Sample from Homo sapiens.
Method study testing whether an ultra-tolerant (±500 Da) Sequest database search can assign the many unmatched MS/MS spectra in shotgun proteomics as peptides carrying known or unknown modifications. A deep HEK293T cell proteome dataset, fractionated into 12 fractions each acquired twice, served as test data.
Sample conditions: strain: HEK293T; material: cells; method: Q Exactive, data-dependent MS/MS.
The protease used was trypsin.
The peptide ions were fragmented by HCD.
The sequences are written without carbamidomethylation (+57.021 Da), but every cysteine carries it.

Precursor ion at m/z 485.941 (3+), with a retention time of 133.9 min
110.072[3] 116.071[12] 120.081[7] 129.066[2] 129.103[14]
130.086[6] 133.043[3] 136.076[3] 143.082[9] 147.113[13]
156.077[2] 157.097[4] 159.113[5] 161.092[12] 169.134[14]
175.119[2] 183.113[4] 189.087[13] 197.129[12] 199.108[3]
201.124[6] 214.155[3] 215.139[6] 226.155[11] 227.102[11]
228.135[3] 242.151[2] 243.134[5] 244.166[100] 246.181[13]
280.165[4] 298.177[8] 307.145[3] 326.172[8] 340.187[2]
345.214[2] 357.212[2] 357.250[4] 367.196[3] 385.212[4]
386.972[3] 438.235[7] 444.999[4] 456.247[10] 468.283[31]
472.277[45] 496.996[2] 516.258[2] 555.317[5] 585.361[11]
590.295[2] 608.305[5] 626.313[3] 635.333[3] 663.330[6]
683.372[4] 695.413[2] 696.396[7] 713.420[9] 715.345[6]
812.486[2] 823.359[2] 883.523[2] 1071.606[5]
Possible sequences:
* STPVTSAVQIPEVK (confident)
Monoisotopic mass: 1454.7981 Da
Cleavages seen: 9 of 13
Neutral mass: 1454.801 Da
Peak annotations:
110.072[3](unknown) 116.071[12](unknown) 120.081[7](unknown) 129.066[2](unknown) 129.103[14](y1-H2O)
130.086[6](y1-NH3) 133.043[3](unknown) 136.076[3](unknown) 143.082[9](unknown) 147.113[13](y1)
156.077[2](unknown) 157.097[4](unknown) 159.113[5](unknown) 161.092[12](a2) 169.134[14](unknown)
175.119[2](unknown) 183.113[4](unknown) 189.087[13](b2) 197.129[12](unknown) 199.108[3](unknown)
201.124[6](unknown) 214.155[3](unknown) 215.139[6](unknown) 226.155[11](unknown) 227.102[11](unknown)
228.135[3](unknown) 242.151[2](unknown) 243.134[5](unknown) 244.166[100](unknown) 246.181[13](y2)
280.165[4](internal TPV-H2O) 298.177[8](internal TPV) 307.145[3](unknown) 326.172[8](internal PEV) 340.187[2](internal IPE)
345.214[2](unknown) 357.212[2](y6²⁺) 357.250[4](unknown) 367.196[3](b4-H2O) 385.212[4](b4)
386.972[3](unknown) 438.235[7](unknown) 444.999[4](unknown) 456.247[10](internal PVTSA) 468.283[31](unknown)
472.277[45](y4) 496.996[2](unknown) 516.258[2](unknown) 555.317[5](internal PVTSAV) 585.361[11](y5)
590.295[2](unknown) 608.305[5](unknown) 626.313[3](b7-H2O) 635.333[3](unknown) 663.330[6](unknown)
683.372[4](unknown) 695.413[2](y6-H2O) 696.396[7](y6-NH3) 713.420[9](y6) 715.345[6](unknown)
812.486[2](y7) 823.359[2](unknown) 883.523[2](y8) 1071.606[5](y10)